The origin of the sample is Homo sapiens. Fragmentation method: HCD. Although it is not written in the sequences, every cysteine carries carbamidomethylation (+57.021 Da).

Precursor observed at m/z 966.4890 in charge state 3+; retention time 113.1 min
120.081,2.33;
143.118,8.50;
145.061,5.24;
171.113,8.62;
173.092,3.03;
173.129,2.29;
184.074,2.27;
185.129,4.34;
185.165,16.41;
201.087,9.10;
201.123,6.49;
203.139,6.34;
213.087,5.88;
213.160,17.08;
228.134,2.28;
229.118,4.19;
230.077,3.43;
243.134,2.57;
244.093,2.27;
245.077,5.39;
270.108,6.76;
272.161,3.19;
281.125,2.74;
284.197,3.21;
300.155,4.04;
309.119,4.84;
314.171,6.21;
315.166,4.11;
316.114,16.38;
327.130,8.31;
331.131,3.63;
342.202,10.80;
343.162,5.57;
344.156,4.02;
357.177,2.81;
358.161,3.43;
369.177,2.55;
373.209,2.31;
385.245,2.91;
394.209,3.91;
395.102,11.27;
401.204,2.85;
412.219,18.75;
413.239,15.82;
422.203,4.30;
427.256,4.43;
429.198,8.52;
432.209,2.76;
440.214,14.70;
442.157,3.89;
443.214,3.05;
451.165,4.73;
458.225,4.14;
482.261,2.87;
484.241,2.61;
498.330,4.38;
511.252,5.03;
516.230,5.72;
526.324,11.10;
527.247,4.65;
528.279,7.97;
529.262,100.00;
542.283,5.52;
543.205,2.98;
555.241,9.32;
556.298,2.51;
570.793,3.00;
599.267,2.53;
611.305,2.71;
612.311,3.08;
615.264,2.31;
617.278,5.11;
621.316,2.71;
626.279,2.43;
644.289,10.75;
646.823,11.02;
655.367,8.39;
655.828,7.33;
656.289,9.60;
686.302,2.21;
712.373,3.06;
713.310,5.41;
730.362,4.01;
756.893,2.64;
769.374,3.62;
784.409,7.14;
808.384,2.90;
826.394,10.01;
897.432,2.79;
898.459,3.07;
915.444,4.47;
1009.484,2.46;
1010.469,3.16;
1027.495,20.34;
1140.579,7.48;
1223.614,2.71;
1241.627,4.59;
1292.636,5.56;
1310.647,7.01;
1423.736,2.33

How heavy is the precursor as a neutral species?
2896.445 Da. Working: subtract the proton mass 1.00728 from the m/z, then multiply by 3.

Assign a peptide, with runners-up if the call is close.
LVEALEENELTSLAEDLLGLTDPN[Deamidated]GGLA
How sure: high

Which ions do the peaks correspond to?
529.262 (y6); 1027.495 (b9); 213.160 (b2); 185.165 (a2); 316.114 (int. AED); 413.239 (b4); 440.214 (int. PN[Deamidated]GGL); 526.324 (b5); 342.202 (b3); 644.289 (y7); 201.087 (int. EA); 171.113 (int. LG); 429.198 (int. LAED); 143.118 (int. LG-28); 655.367 (b6); 327.130 (int. PN[Deamidated]GG); 1140.579 (b10); 784.409 (b7); 1310.647 (b12-18); 270.108 (int. PN[Deamidated]G); 201.123 (int. SL); 203.139 (y2); 314.171 (int. EAL); 213.087 (int. DP); 343.162 (int. N[Deamidated]GGL); 245.077 (int. ED); 1241.627 (b11); 915.444 (y10); 498.330 (a5); 185.129 (y2-18); 229.118 (int. VE); 458.225 (int. NELT); 300.155 (int. VEA); 230.077 (int. N[Deamidated]GG); 358.161 (int. EDL); 284.197 (int. LLG); 272.161 (int. SLA); 1010.469 (b9-17); 898.459 (b8); 443.214 (int. EALE); 173.092 (int. EA-28); 385.245 (a4); 401.204 (int. SLAE); 357.177 (int. NEL); 897.432 (y10-18); 432.209 (y5); 1223.614 (b11-18); 243.134 (int. LE); 1009.484 (b9-18); 626.279 (y7-18); 1423.736 (b13-18); 373.209 (int. TSLA); 173.129 (int. SL-28); 228.134 (int. GGL); 244.093 (int. EN)